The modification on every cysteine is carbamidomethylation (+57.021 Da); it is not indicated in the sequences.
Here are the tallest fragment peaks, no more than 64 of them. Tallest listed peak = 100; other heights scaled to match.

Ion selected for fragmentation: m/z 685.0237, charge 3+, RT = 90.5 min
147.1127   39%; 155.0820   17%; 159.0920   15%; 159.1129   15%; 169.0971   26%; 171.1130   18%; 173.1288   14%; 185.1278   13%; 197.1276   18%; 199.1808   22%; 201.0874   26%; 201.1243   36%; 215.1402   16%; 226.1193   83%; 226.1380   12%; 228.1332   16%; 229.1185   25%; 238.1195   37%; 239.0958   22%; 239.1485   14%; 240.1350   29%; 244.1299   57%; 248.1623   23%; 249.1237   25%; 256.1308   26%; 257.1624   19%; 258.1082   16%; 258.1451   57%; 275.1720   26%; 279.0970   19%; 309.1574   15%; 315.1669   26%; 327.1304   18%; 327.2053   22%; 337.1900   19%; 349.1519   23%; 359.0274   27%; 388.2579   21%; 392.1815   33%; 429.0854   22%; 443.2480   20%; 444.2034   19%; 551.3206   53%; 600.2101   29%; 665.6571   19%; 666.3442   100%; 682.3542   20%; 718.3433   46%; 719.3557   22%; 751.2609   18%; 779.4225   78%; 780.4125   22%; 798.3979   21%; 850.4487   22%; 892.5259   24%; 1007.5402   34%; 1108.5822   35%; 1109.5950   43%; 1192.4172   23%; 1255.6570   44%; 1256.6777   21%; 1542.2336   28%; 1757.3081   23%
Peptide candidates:
1. GSVAEPASVFTDLIDYIQK (0.99)
Modifications: none | Chemical formula: C93H145N21O31 | Mass error: +3.8 ppm | Explained intensity: 60% | Backbone bonds with an ion: 13 of 18 | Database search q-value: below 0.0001 | Observed mass: 2052.049 Da
Fragment annotation:
m/z 147.1127: y1 +K
m/z 275.1720: y2 +Q
m/z 388.2579: y3 +I
m/z 551.3206: y4 +Y
m/z 666.3442: y5 +D
m/z 779.4225: y6 +I
m/z 892.5259: y7 +L
m/z 1007.5402: y8 +D
m/z 1108.5822: y9 +T
m/z 1255.6570: y10 +F
m/z 244.1299: b3 +GSV
m/z 315.1669: b4 +A
m/z 444.2034: b5 +E
m/z 798.3979: b9
m/z 257.1624: y2-H2O
m/z 258.1451: y2-NH3
m/z 226.1193: b3-H2O
m/z 169.0971: int. PA
m/z 171.1130: int. VA
m/z 201.0874: int. AE
m/z 201.1243: int. DL-CO
m/z 229.1185: int. DL
m/z 238.1195: int. PAS-H2O
m/z 249.1237: int. FT
m/z 256.1308: int. PAS
m/z 279.0970: int. DY
m/z 392.1815: int. IDY
m/z 443.2480: int. TDLI
m/z 1109.5950: y9 isotope

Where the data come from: The protease here was trypsin. Fragmented by HCD.